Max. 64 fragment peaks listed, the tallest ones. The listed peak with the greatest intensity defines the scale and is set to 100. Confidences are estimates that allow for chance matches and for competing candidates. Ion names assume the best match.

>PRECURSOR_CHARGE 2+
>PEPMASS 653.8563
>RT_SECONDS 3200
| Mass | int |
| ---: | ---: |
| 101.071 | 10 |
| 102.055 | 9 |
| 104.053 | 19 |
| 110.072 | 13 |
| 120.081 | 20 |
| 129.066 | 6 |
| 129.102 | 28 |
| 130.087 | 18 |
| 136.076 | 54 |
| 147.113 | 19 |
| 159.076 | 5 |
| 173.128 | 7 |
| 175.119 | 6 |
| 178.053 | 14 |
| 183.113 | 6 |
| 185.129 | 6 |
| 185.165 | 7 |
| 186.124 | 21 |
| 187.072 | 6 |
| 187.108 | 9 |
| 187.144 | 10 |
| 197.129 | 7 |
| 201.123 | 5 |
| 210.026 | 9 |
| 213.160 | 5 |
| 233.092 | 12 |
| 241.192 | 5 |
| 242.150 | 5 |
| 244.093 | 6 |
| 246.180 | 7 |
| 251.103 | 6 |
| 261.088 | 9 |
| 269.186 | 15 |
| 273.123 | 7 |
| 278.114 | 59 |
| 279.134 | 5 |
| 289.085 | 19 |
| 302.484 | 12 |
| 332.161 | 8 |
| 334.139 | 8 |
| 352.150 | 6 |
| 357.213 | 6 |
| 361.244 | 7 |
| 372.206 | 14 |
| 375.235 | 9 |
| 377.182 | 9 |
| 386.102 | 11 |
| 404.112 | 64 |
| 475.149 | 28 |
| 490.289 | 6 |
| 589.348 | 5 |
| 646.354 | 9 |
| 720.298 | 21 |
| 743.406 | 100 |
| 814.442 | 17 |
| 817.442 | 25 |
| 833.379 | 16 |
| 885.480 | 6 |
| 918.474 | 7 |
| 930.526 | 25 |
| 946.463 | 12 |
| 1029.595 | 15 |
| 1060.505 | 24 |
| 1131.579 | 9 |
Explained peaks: y1+ at 147.113 | y3+ at 361.244 | y4+ at 490.289 | y7+ at 817.442 | y8+ at 930.526 | y9+ at 1029.595 | b2+ at 278.114 | b3+ at 377.182 | b8+ at 946.463 | y1-H2O+ at 129.102 | y1-NH3+ at 130.087 | b2-NH3+ at 261.088 | a8+ at 918.474 | imm. E at 102.055 | imm. Y at 136.076
Proposed peptide: YNVLNNVETLK - 99%
Mods: none
Elemental formula: C58H95N15O19
Mass error: +4.0 ppm
Bond coverage: 6 of 10
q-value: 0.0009
Source protein: Cytosolic phospholipase A2 zeta (PLA2G4F, Q68DD2)
Protein positions: 821-831
Taxon: Homo sapiens
Order not fixed by the main ion series: Y1-N2, N5-V7, T9-L10

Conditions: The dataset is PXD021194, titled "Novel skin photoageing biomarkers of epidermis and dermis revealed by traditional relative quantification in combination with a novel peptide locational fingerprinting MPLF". Sample organism: Homo sapiens. Sample conditions: material: skin epidermis. Enzyme: trypsin. Instrument used: Q Exactive. Fragmentation used: HCD.